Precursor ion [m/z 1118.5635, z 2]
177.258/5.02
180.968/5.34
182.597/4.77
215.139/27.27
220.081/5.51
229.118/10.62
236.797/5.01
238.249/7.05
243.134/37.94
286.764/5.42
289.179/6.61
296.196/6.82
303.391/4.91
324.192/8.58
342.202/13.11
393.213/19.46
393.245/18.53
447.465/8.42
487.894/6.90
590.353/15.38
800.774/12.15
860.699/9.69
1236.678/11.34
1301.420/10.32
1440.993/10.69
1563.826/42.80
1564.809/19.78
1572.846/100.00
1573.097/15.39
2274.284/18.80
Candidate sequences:
1) ELVESDPETYQELLQTLTK (highly likely, 90%)
Modified residues: none
Chemical formula: C98H158N22O37
Calculated mass: 2235.1158 Da
Explained intensity: 33%
Measured neutral mass: 2235.112 Da
Stretches of unproven order: E1-L2, E4-D6, P7-T9, Y10-L14, Q15-K19
Marked peaks: {"a2": 215.14, "b2": 243.13, "b3-H2O": 324.19, "b3": 342.20, "y5": 590.35, "y10": 1236.68, "y13": 1563.83}

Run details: Species of origin: Schistosoma mansoni. Conditions of this sample: material: esophageal fragment of adult worm; time: adult, 45 days after mouse infection. The digest was prepared with trypsin. MS/MS acquired on Q Exactive HF.